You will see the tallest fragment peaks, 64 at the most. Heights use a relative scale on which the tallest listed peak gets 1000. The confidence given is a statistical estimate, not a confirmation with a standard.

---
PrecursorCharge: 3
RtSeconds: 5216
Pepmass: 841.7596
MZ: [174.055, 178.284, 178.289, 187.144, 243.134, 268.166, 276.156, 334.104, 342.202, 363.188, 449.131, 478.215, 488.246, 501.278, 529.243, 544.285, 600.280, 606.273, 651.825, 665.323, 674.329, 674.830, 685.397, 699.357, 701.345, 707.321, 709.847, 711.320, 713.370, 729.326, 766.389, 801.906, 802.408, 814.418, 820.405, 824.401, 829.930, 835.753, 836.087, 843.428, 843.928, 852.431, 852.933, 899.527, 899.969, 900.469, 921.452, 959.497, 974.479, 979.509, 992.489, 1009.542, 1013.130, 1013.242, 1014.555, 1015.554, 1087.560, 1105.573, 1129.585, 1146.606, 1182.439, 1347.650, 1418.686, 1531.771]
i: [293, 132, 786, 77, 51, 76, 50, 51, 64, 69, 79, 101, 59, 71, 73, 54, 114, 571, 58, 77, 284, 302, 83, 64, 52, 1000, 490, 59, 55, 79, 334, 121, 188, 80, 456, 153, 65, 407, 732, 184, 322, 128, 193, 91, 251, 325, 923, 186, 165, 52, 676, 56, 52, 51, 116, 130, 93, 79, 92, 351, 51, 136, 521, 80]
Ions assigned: y2 = 276.156; y3 = 363.188; y4 = 478.215; y6 = 606.273; y7 = 707.321; y8 = 820.405; y9 = 921.452; y10 = 992.489; y11 = 1105.573; b6 = 685.397; b8 = 899.527; b9 = 1014.555; b10 = 1129.585; b11 = 1347.650; b12 = 1418.686; b13 = 1531.771; y10-H2O = 974.479; y11-H2O = 1087.560; y11-H2O++ = 544.285; precursor-H2O+++ = 835.753; precursor-NH3+++ = 836.087; DW[+31.9898] internal = 334.104; DDW[+31.9898] internal = 449.131; b9 iso1 = 1015.554
Match: LPLTLM[+15.9949]TLDDW[+31.9898]ALATITGADSEK
Match confidence: good, 85%
Modified residues: oxidation on M6 and dioxidation on W11; Theoretical neutral mass: 2522.2462 Da; Share of listed intensity explained: 51%; Protein's organism: Escherichia coli

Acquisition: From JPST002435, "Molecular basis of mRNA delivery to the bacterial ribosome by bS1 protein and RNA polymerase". The specimen is from Escherichia coli. The sample: fraction: peptide SEC fraction 6. Enzyme used for proteolysis: trypsin. Instrument: Orbitrap Fusion Lumos; fragmentation: HCD.